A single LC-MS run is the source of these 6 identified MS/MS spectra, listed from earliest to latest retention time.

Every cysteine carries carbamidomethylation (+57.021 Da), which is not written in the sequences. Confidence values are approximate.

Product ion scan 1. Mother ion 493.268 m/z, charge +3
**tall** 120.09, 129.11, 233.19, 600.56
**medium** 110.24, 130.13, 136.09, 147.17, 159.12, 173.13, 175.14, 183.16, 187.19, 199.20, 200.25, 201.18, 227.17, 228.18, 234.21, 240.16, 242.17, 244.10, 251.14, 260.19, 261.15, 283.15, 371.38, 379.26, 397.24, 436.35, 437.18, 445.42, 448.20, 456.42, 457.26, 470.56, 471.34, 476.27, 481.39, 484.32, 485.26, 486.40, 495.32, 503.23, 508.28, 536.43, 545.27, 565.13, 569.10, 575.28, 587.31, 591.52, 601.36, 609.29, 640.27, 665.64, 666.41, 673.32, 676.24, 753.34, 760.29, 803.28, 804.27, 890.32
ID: FLQQAHLDQHLK
Certainty: 99%
PTMs: none; Molecular formula: C67H104N20O18; Protein: IP01388p (CG6911, Q9W4F9); Location: 311-322; Measured neutral mass: 1476.782 Da; Residues whose order the peaks leave open: F1-L2, D8-Q9
Annotation:
m/z 147.17: y(1)
m/z 260.19: y(2)
m/z 397.24: y(3)
m/z 199.20: y(3) 2+
m/z 640.27: y(5)
m/z 753.34: y(6)
m/z 890.32: y(7)
m/z 481.39: y(8) 2+
m/z 545.27: y(9) 2+
m/z 609.29: y(10) 2+
m/z 129.11: y(1)-H2O
m/z 242.17: y(2)-H2O
m/z 379.26: y(3)-H2O
m/z 508.28: y(4)-NH3
m/z 233.19: a(2)
m/z 600.56: y(10)-H2O 2+ or b(10)-H2O 2+
m/z 110.24: imm H
m/z 120.09: imm F

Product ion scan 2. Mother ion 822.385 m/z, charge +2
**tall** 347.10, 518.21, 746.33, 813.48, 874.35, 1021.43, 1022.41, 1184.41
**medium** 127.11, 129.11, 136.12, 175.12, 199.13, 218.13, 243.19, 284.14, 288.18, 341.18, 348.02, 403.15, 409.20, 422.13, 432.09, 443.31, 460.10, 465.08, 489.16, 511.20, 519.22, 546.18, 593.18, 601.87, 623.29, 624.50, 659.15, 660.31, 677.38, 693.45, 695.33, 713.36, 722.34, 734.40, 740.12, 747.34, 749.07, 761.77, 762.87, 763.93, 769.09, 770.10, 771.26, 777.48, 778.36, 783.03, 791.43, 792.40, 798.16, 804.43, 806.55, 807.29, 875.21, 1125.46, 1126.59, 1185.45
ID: CGEIYFQSLHSFR
Certainty: 99%
PTMs: only the fixed ones; Molecular formula: C74H106N20O21S; Protein: LD35215p (Dmel\CG2129, Q9W3J4); Location: 18-30; Measured neutral mass: 1642.755 Da; Residues whose order the peaks leave open: C1-G2, S11-F12
Annotation:
m/z 175.12: y(1)
m/z 409.20: y(3)
m/z 546.18: y(4)
m/z 659.15: y(5)
m/z 746.33: y(6)
m/z 874.35: y(7)
m/z 1021.43: y(8)
m/z 511.20: y(8) 2+
m/z 1184.41: y(9)
m/z 218.13: b(2)
m/z 347.10: b(3)
m/z 460.10: b(4)
m/z 623.29: b(5)
m/z 770.10: b(6)
m/z 432.09: a(4)
m/z 813.48: precursor-H2O 2+
m/z 136.12: imm Y
m/z 747.34: y(6) isotope
m/z 771.26: b(6) isotope
m/z 875.21: y(7) isotope
m/z 1022.41: y(8) isotope
m/z 1185.45: y(9) isotope

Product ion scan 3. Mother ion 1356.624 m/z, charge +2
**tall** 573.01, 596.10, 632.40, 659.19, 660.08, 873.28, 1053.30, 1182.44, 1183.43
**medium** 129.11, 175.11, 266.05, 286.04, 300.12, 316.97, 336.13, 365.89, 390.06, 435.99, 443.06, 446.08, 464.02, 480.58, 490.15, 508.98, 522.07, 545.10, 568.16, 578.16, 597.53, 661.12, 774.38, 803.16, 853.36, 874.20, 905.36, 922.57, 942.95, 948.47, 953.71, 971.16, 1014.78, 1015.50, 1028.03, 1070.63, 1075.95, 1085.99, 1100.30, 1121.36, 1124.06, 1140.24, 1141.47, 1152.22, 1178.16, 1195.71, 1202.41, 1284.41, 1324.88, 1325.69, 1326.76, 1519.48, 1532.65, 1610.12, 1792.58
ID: M[Oxidation]CQHSPSVQMVQTPPDVDLEELR
Certainty: 99%
PTMs: oxidation on M1; Molecular formula: C112H182N32O40S3; Protein: Histone deacetylase (HDAC3, Q9VNC2); Location: 373-395; Measured neutral mass: 2711.233 Da; Residues whose order the peaks leave open: M1-Q3, P6-M10, V11-T13, P14-D16, L19-L22
Annotation:
m/z 175.11: y(1)
m/z 659.19: y(5)
m/z 774.38: y(6)
m/z 873.28: y(7)
m/z 1182.44: y(10)
m/z 1070.63: y(19) 2+
m/z 435.99: b(3)
m/z 573.01: b(4)
m/z 660.08: b(5)
m/z 1202.41: b(10)
m/z 1053.30: b(9)-H2O
m/z 1284.41: b(11)-NH3
m/z 545.10: a(4)
m/z 661.12: b(5) isotope
m/z 874.20: y(7) isotope

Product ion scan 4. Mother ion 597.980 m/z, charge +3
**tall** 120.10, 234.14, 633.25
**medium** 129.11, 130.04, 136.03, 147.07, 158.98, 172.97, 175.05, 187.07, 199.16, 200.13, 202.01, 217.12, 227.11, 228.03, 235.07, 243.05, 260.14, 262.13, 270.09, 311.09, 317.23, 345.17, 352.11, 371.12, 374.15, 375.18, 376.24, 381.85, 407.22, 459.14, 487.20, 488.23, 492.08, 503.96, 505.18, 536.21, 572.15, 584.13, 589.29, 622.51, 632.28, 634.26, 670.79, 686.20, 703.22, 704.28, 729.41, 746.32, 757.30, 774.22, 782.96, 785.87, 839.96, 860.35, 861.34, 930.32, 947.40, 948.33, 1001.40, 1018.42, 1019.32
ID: NFLEQAAASNLPEFLK
Certainty: 99%
PTMs: none; Molecular formula: C82H126N20O25; Protein: Importin subunit beta (Fs(2)Ket, O18388); Location: 29-44; Measured neutral mass: 1790.918 Da; Residues whose order the peaks leave open: N1-F2, L3-Q5
Annotation:
m/z 147.07: y(1)
m/z 260.14: y(2)
m/z 407.22: y(3)
m/z 536.21: y(4)
m/z 633.25: y(5)
m/z 317.23: y(5) 2+
m/z 746.32: y(6)
m/z 860.35: y(7)
m/z 947.40: y(8)
m/z 1018.42: y(9)
m/z 262.13: b(2)
m/z 632.28: b(5)
m/z 703.22: b(6)
m/z 774.22: b(7)
m/z 243.05: y(2)-NH3
m/z 1001.40: y(9)-NH3
m/z 686.20: b(6)-NH3
m/z 234.14: a(2)
m/z 120.10: imm F
m/z 634.26: y(5) isotope
m/z 704.28: b(6) isotope
m/z 861.34: y(7) isotope
m/z 948.33: y(8) isotope
m/z 1019.32: y(9) isotope

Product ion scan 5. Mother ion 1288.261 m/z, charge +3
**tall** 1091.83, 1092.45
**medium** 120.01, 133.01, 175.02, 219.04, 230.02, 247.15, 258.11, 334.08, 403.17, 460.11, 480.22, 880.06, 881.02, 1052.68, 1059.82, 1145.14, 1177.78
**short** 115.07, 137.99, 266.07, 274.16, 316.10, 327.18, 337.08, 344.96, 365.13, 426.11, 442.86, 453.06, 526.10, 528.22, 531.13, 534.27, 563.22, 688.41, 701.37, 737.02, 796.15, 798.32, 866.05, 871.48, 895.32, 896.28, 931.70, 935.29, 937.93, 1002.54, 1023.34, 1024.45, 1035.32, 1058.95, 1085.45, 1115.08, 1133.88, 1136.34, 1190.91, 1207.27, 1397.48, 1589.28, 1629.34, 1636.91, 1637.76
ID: FVSPCPPAVDAPMDDYVKDPMEHQLQVFMDEVR
Certainty: 90%
PTMs: only the fixed ones; Molecular formula: C170H256N42O53S4; Protein: Eukaryotic translation initiation factor 3 subunit L (eIF3l, Q9VTU4); Location: 392-424; Measured neutral mass: 3861.761 Da; Residues whose order the peaks leave open: F1-V2, P4-C5, P6-D19, P20-L25, V27-D30
Annotation:
m/z 175.02: y(1)
m/z 274.16: y(2)
m/z 403.17: y(3)
m/z 895.32: y(7)
m/z 1023.34: y(8)
m/z 880.06: y(14) 2+
m/z 1636.91: y(28) 2+
m/z 1091.83: y(28) 3+
m/z 247.15: b(2)
m/z 334.08: b(3)
m/z 316.10: b(3)-H2O
m/z 1092.45: b(20)-H2O 2+
m/z 219.04: a(2)
m/z 563.22: a(5)
m/z 896.28: y(7) isotope
m/z 1024.45: y(8) isotope

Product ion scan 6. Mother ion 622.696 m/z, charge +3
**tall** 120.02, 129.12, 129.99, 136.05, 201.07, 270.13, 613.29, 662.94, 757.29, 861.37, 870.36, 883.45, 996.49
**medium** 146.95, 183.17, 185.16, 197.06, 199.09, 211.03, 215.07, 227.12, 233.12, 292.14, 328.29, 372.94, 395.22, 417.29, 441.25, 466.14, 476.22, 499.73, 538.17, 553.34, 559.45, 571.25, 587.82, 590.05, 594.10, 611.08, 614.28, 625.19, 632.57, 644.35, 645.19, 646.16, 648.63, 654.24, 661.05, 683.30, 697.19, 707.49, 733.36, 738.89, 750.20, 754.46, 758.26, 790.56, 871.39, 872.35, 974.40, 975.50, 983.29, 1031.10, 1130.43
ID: KLITNIAEIIYQATFK
Certainty: 99%
PTMs: none; Molecular formula: C88H144N20O24; Protein: Uncharacterized protein CG7065 (CG7065, Q7YZA2); Location: 678-693; Measured neutral mass: 1865.066 Da; Residues whose order the peaks leave open: K1-N5, T14-F15
Annotation:
m/z 146.95: y(1)
m/z 395.22: y(3)
m/z 466.14: y(4)
m/z 594.10: y(5)
m/z 757.29: y(6)
m/z 870.36: y(7)
m/z 648.63: y(11) 2+
m/z 683.30: b(6)
m/z 754.46: b(7)
m/z 883.45: b(8)
m/z 996.49: b(9)
m/z 120.02: imm F
m/z 136.05: imm Y
m/z 758.26: y(6) isotope
m/z 871.39: y(7) isotope

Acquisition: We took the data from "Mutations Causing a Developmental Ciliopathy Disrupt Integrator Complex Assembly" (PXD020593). The study's record names Drosophila melanogaster and Homo sapiens. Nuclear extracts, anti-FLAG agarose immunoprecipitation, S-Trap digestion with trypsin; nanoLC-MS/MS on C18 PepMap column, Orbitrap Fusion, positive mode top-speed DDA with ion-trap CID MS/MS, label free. Experimental condition: strain: S2. Digestion protease: trypsin. Mass spectrometer used: Orbitrap Fusion. Fragment m/z values are accurate only to about 0.5.